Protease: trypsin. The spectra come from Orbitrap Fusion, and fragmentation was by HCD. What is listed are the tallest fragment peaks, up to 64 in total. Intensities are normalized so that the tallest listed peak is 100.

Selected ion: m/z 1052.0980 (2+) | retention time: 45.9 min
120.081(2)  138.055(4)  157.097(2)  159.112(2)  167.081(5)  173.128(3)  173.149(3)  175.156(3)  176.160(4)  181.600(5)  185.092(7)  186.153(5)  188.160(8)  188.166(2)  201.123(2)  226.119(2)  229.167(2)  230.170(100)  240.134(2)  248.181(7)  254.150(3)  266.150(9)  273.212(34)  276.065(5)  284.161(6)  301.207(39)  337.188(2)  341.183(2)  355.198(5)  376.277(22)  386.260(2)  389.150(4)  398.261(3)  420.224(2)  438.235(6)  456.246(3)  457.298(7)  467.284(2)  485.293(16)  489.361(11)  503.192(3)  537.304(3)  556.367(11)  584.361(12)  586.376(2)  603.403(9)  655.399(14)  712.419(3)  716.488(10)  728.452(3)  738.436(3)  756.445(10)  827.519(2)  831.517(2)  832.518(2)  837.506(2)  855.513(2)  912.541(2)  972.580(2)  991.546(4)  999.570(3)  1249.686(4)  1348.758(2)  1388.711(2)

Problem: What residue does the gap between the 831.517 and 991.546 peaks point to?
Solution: The residue matching the gap of 160.029 is cysteine (C) with carbamidomethylation, residue mass 160.031.

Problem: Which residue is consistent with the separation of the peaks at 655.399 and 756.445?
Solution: Observed 101.046, residue mass 101.048, matched to threonine (T).

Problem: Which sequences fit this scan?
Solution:
1. [TMT6plex]-APSVATVGSIC[Carbamidomethyl]DLNLK[TMT6plex] [very high]

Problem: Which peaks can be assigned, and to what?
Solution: 157.097 (int. VG) | 167.081 (int. PS-H2O) | 173.128 (int. TV-CO) | 185.092 (int. PS) | 201.123 (int. TV) | 230.170 (whole tag) | 266.150 (int. PSV-H2O) | 273.212 (a1) | 276.065 (int. C[Carbamidomethyl]D) | 284.161 (int. PSV) | 301.207 (b1) | 355.198 (int. PSVA) | 376.277 (y1) | 389.150 (int. IC[Carbamidomethyl]D) | 398.261 (b2) | 456.246 (int. DLNL) | 457.298 (a3) | 467.284 (b3-H2O) | 485.293 (b3) | 489.361 (y2) | 503.192 (int. C[Carbamidomethyl]DLN) | 556.367 (a4) | 584.361 (b4) | 586.376 (y3-NH3) | 603.403 (y3) | 655.399 (b5) | 716.488 (y4) | 728.452 (a6) | 738.436 (b6-H2O) | 756.445 (b6) | 827.519 (a7) | 831.517 (y5) | 832.518 (y5 M+1) | 837.506 (b7-H2O) | 855.513 (b7) | 912.541 (b8) | 991.546 (y6) | 999.570 (b9)